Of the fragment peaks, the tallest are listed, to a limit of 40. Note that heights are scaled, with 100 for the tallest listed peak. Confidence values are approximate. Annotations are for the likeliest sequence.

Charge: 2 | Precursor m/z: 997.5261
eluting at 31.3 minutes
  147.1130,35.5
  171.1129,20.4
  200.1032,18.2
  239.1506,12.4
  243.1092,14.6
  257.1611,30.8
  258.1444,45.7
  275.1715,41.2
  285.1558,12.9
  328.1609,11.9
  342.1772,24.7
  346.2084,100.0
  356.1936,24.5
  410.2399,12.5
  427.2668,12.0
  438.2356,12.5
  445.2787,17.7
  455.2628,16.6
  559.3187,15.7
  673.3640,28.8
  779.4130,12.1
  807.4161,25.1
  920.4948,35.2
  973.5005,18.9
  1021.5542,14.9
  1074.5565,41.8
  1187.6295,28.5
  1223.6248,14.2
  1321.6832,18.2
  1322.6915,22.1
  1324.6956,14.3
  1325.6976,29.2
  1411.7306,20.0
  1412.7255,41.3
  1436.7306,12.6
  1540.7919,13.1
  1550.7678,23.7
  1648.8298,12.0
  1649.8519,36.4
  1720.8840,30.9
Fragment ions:
147.11	y1
275.17	y2
346.21	y3
445.28	y4
559.32	y5
673.36	y6
973.50	y9
1074.56	y10
1187.63	y11
1324.70	y12
1411.73	y13
171.11	b2
342.18	b4
455.26	b5
807.42	b8
920.49	b9
1021.55	b10
1321.68	b13
1648.83	b16
257.16	y2-H2O
258.14	y2-NH3
427.27	y4-H2O
438.24	b5-NH3
779.41	a8
200.10	int. AQ
243.11	int. AGN
285.16	int. GNL
328.16	int. NVN
356.19	int. NLQ
1322.69	b13+i
Assignment: VAGNLQSHLTSNVNNVAQK
Confidence: 0.99
Elemental formula: C83H140N28O29
Calculated monoisotopic mass: 1993.0341 Da
Precursor mass error: +1.8 ppm
Share of listed intensity explained: 77%
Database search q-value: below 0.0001
Stretches of unproven order: V1-A2, G3-N4, S11-V13

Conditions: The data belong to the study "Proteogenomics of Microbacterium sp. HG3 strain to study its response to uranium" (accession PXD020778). Biological source: Microbacterium sp. Experimental condition: strain: HG3. Digested with trypsin. The data come from Q Exactive HF.